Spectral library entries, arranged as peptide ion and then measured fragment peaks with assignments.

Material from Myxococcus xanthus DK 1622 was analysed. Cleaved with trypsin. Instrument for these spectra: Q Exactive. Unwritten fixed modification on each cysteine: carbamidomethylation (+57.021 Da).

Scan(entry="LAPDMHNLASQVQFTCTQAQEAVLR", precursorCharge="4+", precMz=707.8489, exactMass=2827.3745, peak_list={
    200.140: (111, "int. NL-CO"),
    212.103: 112,
    215.139: 157,
    216.098: (114, "int. SQ"),
    228.134: (156, "int. NL"),
    235.121: 200,
    243.134: 127,
    288.203: (269, "y2"),
    311.171: 90,
    331.151: 87,
    349.204: (90, "y6-H2O^2"),
    354.660: 102,
    359.170: 98,
    379.208: 159,
    387.272: (185, "y3"),
    392.222: 119,
    442.210: 88,
    455.270: 160,
    458.309: (434, "y4"),
    488.721: 144,
    497.724: 243,
    509.215: 100,
    547.259: 156,
    554.340: 154,
    585.287: 214,
    587.353: (553, "y5"),
    589.786: (92, "b11^2"),
    611.286: 271,
    639.327: (93, "b12^2"),
    639.843: 97,
    646.810: 93,
    686.347: 89,
    698.390: (112, "y6-NH3"),
    699.371: 860,
    702.356: 414,
    715.409: (669, "y6"),
    717.393: 214,
    726.330: 99,
    728.400: 89,
    742.369: 115,
    779.347: (243, "b7"),
    783.433: 118,
    786.447: (999, "y7"),
    789.412: 100,
    855.438: 134,
    897.468: (235, "y8-NH3"),
    897.955: 104,
    914.507: (301, "y8"),
    944.521: 97,
    961.978: 333,
    968.525: 115,
    994.434: 151,
    997.495: 624,
    1015.551: (298, "y9"),
    1067.588: 144,
    1093.503: 120,
    1164.597: 104,
    1175.579: (197, "y10"),
    1178.577: (117, "b11"),
    1181.630: 170,
    1221.580: 89,
    1276.635: (184, "y11"),
    1277.631: (187, "b12"),
    1278.663: 159
})
P(correct): 0.99

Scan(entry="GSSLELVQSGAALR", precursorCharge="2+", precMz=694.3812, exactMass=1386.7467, peak_list={
    102.055: (62, "E immonium"),
    115.051: 74,
    117.103: 126,
    120.081: 258,
    129.103: 118,
    132.077: 525,
    136.076: 95,
    166.086: 60,
    173.129: (158, "int. SL-CO"),
    175.119: (404, "y1"),
    181.097: 57,
    184.072: 61,
    196.072: 70,
    199.107: 93,
    201.124: (125, "int. SL"),
    209.056: 144,
    211.108: 125,
    212.103: 69,
    214.082: (304, "b3-H2O"),
    215.139: (68, "int. LE-CO"),
    226.082: 368,
    228.134: (367, "int. VQ"),
    232.092: (138, "b3"),
    243.108: 528,
    243.134: (160, "int. LE"),
    288.202: (112, "y2"),
    294.181: 86,
    299.171: 107,
    312.155: (55, "int. SLE-H2O"),
    312.192: 60,
    317.182: (91, "a4"),
    327.166: (140, "b4-H2O"),
    330.165: (106, "int. SLE"),
    337.114: 64,
    345.177: (59, "b4"),
    355.124: 88,
    356.216: (65, "int. LEL"),
    359.241: (94, "y3"),
    372.150: 168,
    389.250: 143,
    418.683: 56,
    438.198: 69,
    446.223: (60, "a5"),
    456.214: (130, "b5-H2O"),
    474.220: (107, "b5"),
    487.300: (271, "y5"),
    498.255: 75,
    569.289: (58, "b6-H2O"),
    574.332: (494, "y6"),
    587.304: (64, "b6"),
    616.377: 210,
    628.351: 58,
    668.353: 73,
    684.378: (79, "y7-H2O"),
    685.360: (115, "y7-NH3"),
    702.390: (999, "y7"),
    715.447: 486,
    801.458: (965, "y8"),
    814.515: 291,
    897.519: (57, "y9-NH3"),
    914.543: (752, "y9"),
    1016.612: 513,
    1043.586: (541, "y10"),
    1145.654: 563
})
P(correct): 0.99

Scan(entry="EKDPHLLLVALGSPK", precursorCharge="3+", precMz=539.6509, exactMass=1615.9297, peak_list={
    112.087: 104,
    115.087: 98,
    120.081: 580,
    129.102: (999, "y1-H2O"),
    136.076: 182,
    141.102: 258,
    143.118: (238, "int. VA-CO"),
    147.113: (119, "y1"),
    157.134: (143, "int. AL-CO"),
    159.092: 235,
    166.062: 108,
    169.134: 142,
    171.113: (151, "int. VA"),
    175.119: 643,
    185.092: (102, "int. SP"),
    185.129: (107, "int. AL"),
    185.165: (199, "int. LV-CO"),
    199.181: (114, "int. LL-CO"),
    201.124: 137,
    213.087: (198, "int. DP"),
    213.159: (119, "int. LV"),
    217.134: 171,
    222.123: 114,
    226.118: 114,
    226.155: (115, "y2-H2O"),
    227.175: (141, "int. LL"),
    235.119: (589, "int. PH"),
    240.134: (198, "b2-H2O"),
    244.165: (706, "y2"),
    246.156: 247,
    251.151: (133, "y5^2"),
    272.174: 148,
    281.143: 142,
    288.202: 109,
    295.141: (99, "b5-H2O^2"),
    300.171: 95,
    306.160: 93,
    331.197: (105, "y3"),
    351.682: (245, "b6-H2O^2"),
    355.162: (212, "b3-H2O"),
    360.688: (97, "b6^2"),
    370.210: (131, "y4-H2O"),
    373.171: (309, "b3"),
    388.220: (218, "y4"),
    408.223: (186, "b7-H2O^2"),
    474.269: 100,
    501.306: (227, "y5"),
    522.308: 102,
    535.268: 98,
    535.818: 99,
    572.341: (426, "y6"),
    574.367: (136, "y11^2"),
    589.272: (199, "b5-H2O"),
    621.338: 106,
    622.892: (110, "y12^2"),
    671.412: (330, "y7"),
    702.366: (155, "b6-H2O"),
    784.491: (325, "y8"),
    815.441: (165, "b7-H2O"),
    865.452: 136,
    897.582: (198, "y9"),
    898.574: 114,
    928.519: (146, "b8-H2O"),
    1010.658: (139, "y10")
})
P(correct): 0.99

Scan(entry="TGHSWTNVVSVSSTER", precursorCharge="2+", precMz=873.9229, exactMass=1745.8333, peak_list={
    136.076: 124,
    138.066: 86,
    166.086: 47,
    175.119: (290, "y1"),
    179.092: 35,
    180.077: 34,
    192.102: 105,
    195.088: (87, "int. GH"),
    225.098: (400, "int. HS"),
    227.606: 42,
    237.123: 342,
    247.106: 32,
    264.109: 31,
    265.118: 879,
    267.133: 159,
    278.125: (233, "b3-H2O"),
    296.135: (999, "b3"),
    310.114: 31,
    338.146: 98,
    355.172: (133, "a4"),
    365.157: (215, "b4-H2O"),
    383.167: (624, "b4"),
    411.177: (36, "int. HSW"),
    412.185: 88,
    430.197: 133,
    492.238: (49, "y4"),
    523.241: 78,
    541.254: (151, "a5"),
    551.237: (235, "b5-H2O"),
    569.244: (181, "b5"),
    579.271: (309, "y5"),
    652.285: (102, "b6-H2O"),
    670.289: (39, "b6"),
    678.340: (116, "y6"),
    765.372: (536, "y7"),
    784.336: (84, "b7"),
    785.883: (300, "y14-H2O^2"),
    794.889: (283, "y14^2"),
    795.391: (321, "y14^2 M+1"),
    805.886: 48,
    806.381: 88,
    816.442: 86,
    842.914: 37,
    847.393: 36,
    855.404: (36, "a8"),
    856.416: 113,
    864.441: (683, "y8"),
    864.917: (303, "parent-H2O^2"),
    865.422: (605, "parent-H2O^2 M+1"),
    866.397: 36,
    883.400: (175, "b8"),
    963.511: (310, "y9"),
    964.499: 99,
    982.477: (110, "b9"),
    983.467: 33,
    1009.515: 38,
    1077.552: (491, "y10"),
    1131.637: 32,
    1178.599: (820, "y11"),
    1347.651: (43, "y12-NH3"),
    1364.682: (796, "y12"),
    1433.709: (85, "y13-H2O"),
    1434.692: (42, "y13-NH3"),
    1451.711: (848, "y13")
})
P(correct): 0.99

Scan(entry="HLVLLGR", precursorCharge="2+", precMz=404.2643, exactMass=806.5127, peak_list={
    66.666: 23,
    66.670: 92,
    70.066: 181,
    72.082: (436, "V immonium"),
    74.061: 53,
    84.045: 39,
    84.082: 111,
    86.097: (642, "L/I immonium"),
    101.071: 27,
    102.056: 43,
    104.053: 28,
    110.072: (999, "H immonium"),
    112.087: (43, "R-NH3 immonium"),
    115.087: 29,
    116.071: 30,
    120.081: 407,
    129.103: 146,
    130.086: 36,
    136.076: 182,
    138.066: 98,
    143.118: 55,
    147.113: 57,
    158.092: (61, "y1-NH3"),
    166.061: 24,
    173.129: 35,
    175.119: (243, "y1"),
    177.102: 43,
    178.135: 55,
    183.113: 15,
    185.165: (37, "int. LV-CO"),
    187.108: 26,
    187.144: 34,
    191.118: 123,
    197.128: 23,
    200.139: 33,
    201.124: 87,
    205.097: 68,
    206.130: 15,
    213.159: (57, "int. LV"),
    215.116: (18, "y2-NH3"),
    219.113: 34,
    223.155: (496, "a2"),
    232.140: (31, "y2"),
    233.165: 27,
    251.150: (361, "b2"),
    272.171: 96,
    283.144: 90,
    304.163: 15,
    311.140: 56,
    328.198: (45, "y3-NH3"),
    332.208: (55, "b3-H2O"),
    345.224: (34, "y3"),
    350.217: (32, "b3"),
    398.214: 179,
    417.247: 15,
    438.725: 30,
    439.224: 31,
    458.309: (111, "y4"),
    500.778: 27,
    532.273: 33,
    533.278: 34,
    536.314: 25,
    557.378: (484, "y5"),
    670.461: (254, "y6")
})
P(correct): 0.99